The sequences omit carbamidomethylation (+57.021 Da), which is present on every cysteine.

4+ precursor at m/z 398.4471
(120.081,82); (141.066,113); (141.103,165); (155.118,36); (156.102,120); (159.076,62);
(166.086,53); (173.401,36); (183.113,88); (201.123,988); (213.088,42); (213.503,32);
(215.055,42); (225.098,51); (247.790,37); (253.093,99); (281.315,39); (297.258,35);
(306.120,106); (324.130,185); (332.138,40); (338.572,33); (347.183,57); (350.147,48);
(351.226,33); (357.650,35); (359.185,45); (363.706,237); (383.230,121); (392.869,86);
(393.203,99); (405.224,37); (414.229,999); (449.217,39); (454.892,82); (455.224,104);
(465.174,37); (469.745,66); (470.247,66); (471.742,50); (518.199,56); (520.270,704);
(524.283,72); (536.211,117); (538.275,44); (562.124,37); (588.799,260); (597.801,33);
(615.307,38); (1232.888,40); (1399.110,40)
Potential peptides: {"DIADHPDFRFRTT": "99%"}
Elemental formula: C70H103N21O22
Theoretical neutral mass: 1589.7587 Da
Precursor error: +0.4 ppm
Matched intensity: 66%
Bonds covered: 6 of 12
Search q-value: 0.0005
Stretches of unproven order: D1-I2, A3-D4, F8-R9, F10-T13
Interpreted peaks:
m/z 414.229: y6^2
m/z 201.123: a2
m/z 520.270: y8^2
m/z 588.799: y9^2
m/z 324.130: int(ADH)
m/z 455.224: y11^3+i
m/z 253.093: int(DH)
m/z 393.203: y9^3+i
m/z 392.869: y9^3
m/z 120.081: imm. F
m/z 454.892: y11^3
m/z 524.283: y4
m/z 347.183: y8^3
m/z 225.098: int(DH-CO)
m/z 471.742: y7^2
m/z 350.147: int(DHP)
m/z 213.088: int(PD)
m/z 405.224: y6-H2O^2
m/z 465.174: int(DHPD)

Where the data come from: The protease here was Asp-N. The mass spectrometer used was Orbitrap Exploris 480, with HCD as the fragmentation method.